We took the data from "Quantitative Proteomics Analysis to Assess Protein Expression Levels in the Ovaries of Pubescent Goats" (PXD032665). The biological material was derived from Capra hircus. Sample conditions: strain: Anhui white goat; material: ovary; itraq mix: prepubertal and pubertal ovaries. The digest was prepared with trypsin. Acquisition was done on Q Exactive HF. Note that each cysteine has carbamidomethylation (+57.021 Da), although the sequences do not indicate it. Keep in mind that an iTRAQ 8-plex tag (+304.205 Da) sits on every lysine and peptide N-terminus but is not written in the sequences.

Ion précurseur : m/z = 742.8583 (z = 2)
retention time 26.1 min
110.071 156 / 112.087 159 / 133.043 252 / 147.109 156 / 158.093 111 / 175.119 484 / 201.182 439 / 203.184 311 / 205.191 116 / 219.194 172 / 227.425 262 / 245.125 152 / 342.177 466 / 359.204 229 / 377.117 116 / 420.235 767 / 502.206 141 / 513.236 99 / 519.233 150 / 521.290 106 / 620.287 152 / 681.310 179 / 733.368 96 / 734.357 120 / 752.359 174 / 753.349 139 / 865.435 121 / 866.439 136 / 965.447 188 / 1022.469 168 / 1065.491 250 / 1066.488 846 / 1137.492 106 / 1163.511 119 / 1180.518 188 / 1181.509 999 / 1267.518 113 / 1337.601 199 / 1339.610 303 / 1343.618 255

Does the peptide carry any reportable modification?
No, there is none to report.

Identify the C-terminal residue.
Arginine (R).

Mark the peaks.
ion	m/z
y1 +R	175.119
y3 +PS	359.204
y4 +C	519.233
y5 +T	620.287
y6 +L	733.368
y9 +TCA	1065.491
b1 +D	420.235
b2 +T	521.290
b3 +C	681.310
b4 +A	752.359
b5 +L	865.435
y1-NH3	158.093
y2-NH3	245.125
y3-NH3	342.177
y4-NH3	502.206
precursor-NH3++	734.357
imm(R-NH3)	112.087
imm(C(cam))	133.043

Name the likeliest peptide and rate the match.
DTCALTCPSR
Conf.: confident, 99%

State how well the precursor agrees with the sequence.
The calculated m/z is 742.8606, so the error is -3.1 ppm.

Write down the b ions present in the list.
b1, b2, b3, b4 and b5.